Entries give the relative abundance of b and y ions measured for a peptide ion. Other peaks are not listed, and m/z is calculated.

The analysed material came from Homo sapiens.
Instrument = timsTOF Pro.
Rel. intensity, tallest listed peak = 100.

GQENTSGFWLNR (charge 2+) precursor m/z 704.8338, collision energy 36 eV
289.162 63 y2
315.130 95 b3
402.246 39 y3
530.221 68 b5
588.325 25 y4
617.253 76 b6
735.394 46 y5
792.415 100 y6
879.447 50 y7
980.495 86 y8
1094.538 21 y9
1223.580 45 y10

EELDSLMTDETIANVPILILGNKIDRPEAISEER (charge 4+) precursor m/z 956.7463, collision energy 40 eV
543.781 89 y9^2+
687.320 61 b6
818.360 100 b7
833.400 44 y7
919.408 41 b8
1034.435 51 b9
1082.110 53 y19^2+
1086.554 60 y9
1188.666 74 y21^2+
1224.184 79 y22^2+

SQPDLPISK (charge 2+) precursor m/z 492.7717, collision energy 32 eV
234.145 63 y2
347.229 90 y3
444.282 98 y4
557.366 52 y5
672.393 56 y6
769.445 100 y7

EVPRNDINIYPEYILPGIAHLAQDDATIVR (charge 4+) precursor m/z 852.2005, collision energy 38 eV
469.738 76 b8^2+
526.280 92 b9^2+
788.926 70 y15^2+
824.426 22 b7
917.469 63 y8
938.469 100 b8
1048.063 84 y19^2+
1051.553 77 b9
1096.589 88 y20^2+
1214.616 45 b10

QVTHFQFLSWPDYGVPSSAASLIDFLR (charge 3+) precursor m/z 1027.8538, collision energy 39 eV
550.298 31 y4
613.309 84 b5
638.848 100 y12^2+
663.382 33 y5
743.859 52 b12^2+
776.466 46 y6
825.391 87 b13^2+
853.902 76 b14^2+
888.436 7 b7
903.436 38 b15^2+
904.465 64 y17^2+
1001.520 37 b8
1005.573 41 y9
1088.552 36 b9
1097.563 71 y20^2+
1274.632 36 b10
1276.690 42 y12

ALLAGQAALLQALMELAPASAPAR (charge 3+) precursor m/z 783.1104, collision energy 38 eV
298.213 33 b3
335.188 31 y7^2+
343.209 10 y3
369.250 9 b4
414.246 9 y4
426.271 26 b5
427.248 19 y9^2+
501.278 16 y5
554.330 31 b6
572.315 29 y6
625.367 28 b7
669.368 100 y7
696.404 29 b8
740.405 68 y8
809.488 19 b9
853.489 17 y9
922.572 3 b10
982.532 28 y10
1050.631 17 b11
1113.572 11 y11
1121.668 16 b12
1226.656 14 y12
1234.752 14 b13
1297.693 17 y13
1365.792 12 b14
1425.752 16 y14

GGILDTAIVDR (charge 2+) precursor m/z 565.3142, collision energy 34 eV
502.298 22 y4
573.336 64 y5
628.330 20 b7
674.383 46 y6
789.410 100 y7
902.494 25 y8

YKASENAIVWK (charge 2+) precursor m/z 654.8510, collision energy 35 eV
292.166 100 b2
333.192 64 y2
363.203 99 b3
545.345 73 y4
616.382 36 y5
693.320 66 b6
730.425 42 y6
764.357 39 b7
859.467 48 y7
877.441 53 b8
946.499 27 y8
976.510 44 b9
1017.536 48 y9
1145.631 60 y10
1162.589 38 b10

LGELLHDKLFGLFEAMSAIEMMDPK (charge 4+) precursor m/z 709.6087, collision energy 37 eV
244.166 100 y2
359.193 46 y3
668.885 99 b12^2+
750.316 45 y6
750.333 64 y13^2+
863.400 59 y7
1021.469 50 y9
1166.657 66 b10